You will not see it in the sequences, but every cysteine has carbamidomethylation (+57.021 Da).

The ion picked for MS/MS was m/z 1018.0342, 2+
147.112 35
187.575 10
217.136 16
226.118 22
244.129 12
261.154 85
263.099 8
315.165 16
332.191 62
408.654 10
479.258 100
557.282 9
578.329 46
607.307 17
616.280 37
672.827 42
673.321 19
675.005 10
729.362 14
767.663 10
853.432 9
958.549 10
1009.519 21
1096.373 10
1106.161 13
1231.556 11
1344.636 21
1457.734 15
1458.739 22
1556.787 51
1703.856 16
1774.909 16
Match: MLSEDELRDAALLVFANK
Reliability: fairly confident
Alternatives: none found
Chemical formula: C89H147N23O29S | Backbone bonds with an ion: 7 of 17 | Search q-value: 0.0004 | Protein match: ADP-ribosylation factor (TRIADDRAFT_63238, B3RQZ1) | Position in protein: 110-127
What each peak is:
147.112 35 y1
187.575 10 n/a
217.136 16 a2
226.118 22 n/a
244.129 12 y2-17
261.154 85 y2
263.099 8 n/a
315.165 16 y3-17
332.191 62 y3
408.654 10 n/a
479.258 100 y4
557.282 9 n/a
578.329 46 y5
607.307 17 n/a
616.280 37 b11^2
672.827 42 b12^2
673.321 19 n/a
675.005 10 n/a
729.362 14 b13^2
767.663 10 n/a
853.432 9 n/a
958.549 10 n/a
1009.519 21 p-17^2
1096.373 10 n/a
1106.161 13 n/a
1231.556 11 b11
1344.636 21 b12
1457.734 15 b13
1458.739 22 b13 M+1
1556.787 51 b14
1703.856 16 b15
1774.909 16 n/a

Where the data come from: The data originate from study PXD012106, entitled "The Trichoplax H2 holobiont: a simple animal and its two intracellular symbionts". Organism of origin: Trichoplax sp. H2. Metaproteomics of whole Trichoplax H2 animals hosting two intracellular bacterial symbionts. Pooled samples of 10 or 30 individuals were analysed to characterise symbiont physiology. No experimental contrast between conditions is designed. Peptides were generated by digestion with trypsin. Instrument: Q Exactive (fragmentation by HCD).